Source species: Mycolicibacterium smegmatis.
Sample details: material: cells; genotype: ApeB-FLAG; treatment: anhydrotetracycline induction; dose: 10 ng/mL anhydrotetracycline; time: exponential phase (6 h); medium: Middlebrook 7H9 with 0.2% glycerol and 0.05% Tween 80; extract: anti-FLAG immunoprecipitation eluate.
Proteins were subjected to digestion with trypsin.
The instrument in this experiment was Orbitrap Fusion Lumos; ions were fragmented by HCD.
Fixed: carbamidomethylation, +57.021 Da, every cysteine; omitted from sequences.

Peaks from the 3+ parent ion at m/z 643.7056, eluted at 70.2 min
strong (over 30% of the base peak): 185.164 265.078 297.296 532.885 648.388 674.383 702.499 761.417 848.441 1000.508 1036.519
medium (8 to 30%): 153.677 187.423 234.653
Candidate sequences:
* VLGGLGVAIISTSSGLLTDR (confidence 60%)
* other (confidence 40%)
Precursor neutral mass: 1928.095 Da
Interpreted peaks: 1036.519: y10; 185.164: a2; 848.441: y8; 674.383: y6; 761.417: y7